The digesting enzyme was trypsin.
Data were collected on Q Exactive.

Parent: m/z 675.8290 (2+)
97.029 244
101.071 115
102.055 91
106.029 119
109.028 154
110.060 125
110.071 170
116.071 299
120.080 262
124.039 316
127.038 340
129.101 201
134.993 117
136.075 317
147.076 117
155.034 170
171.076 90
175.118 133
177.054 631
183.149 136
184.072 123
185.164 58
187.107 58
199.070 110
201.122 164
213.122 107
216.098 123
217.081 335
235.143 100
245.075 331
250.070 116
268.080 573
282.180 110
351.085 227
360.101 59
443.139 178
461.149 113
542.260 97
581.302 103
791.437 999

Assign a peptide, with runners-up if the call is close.
DEDTVPIAYATR
Assignment confidence: 99%

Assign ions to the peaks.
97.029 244 ?
101.071 115 ?
102.055 91 immonium E
106.029 119 ?
109.028 154 ?
110.060 125 ?
110.071 170 ?
116.071 299 ?
120.080 262 ?
124.039 316 ?
127.038 340 ?
129.101 201 ?
134.993 117 ?
136.075 317 immonium Y
147.076 117 ?
155.034 170 ?
171.076 90 ?
175.118 133 y1
177.054 631 ?
183.149 136 ?
184.072 123 ?
185.164 58 ?
187.107 58 ?
199.070 110 ?
201.122 164 ?
213.122 107 ?
216.098 123 ?
217.081 335 a2
235.143 100 ?
245.075 331 b2
250.070 116 ?
268.080 573 ?
282.180 110 int PIA
351.085 227 ?
360.101 59 b3
443.139 178 b4-H2O
461.149 113 b4
542.260 97 ?
581.302 103 y5
791.437 999 y7

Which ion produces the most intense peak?
Peak at m/z 791.437, assigned y7: the last 7 residues (PIAYATR), charge 1+.

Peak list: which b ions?
b2, b3 and b4.